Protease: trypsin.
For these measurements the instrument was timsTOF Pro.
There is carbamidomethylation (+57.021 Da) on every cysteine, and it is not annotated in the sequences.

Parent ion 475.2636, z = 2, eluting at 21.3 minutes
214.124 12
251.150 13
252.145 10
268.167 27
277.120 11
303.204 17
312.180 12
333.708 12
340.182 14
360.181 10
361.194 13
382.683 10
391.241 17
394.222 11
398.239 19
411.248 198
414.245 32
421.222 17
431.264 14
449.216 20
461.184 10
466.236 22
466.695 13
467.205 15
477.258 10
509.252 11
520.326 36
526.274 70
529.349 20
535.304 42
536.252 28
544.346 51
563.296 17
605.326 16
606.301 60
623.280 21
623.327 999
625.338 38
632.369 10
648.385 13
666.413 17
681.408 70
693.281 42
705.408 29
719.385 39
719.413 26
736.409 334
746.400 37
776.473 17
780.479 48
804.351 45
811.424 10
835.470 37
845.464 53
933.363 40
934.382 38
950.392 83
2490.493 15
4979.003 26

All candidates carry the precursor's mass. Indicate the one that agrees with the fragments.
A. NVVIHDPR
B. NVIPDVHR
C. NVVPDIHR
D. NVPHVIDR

B, which is NVIPDVHR. The b and y ion matches total 2 for A, 6 for B, 3 for C and 2 for D.

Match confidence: 99%
Peak labels:
312.180 y2
411.248 y3
526.274 y4
623.327 y5
736.409 y6
835.470 y7
394.222 y3-NH3
509.252 y4-NH3
605.326 y5-H2O
606.301 y5-NH3
719.385 y6-NH3
449.216 PDVH internal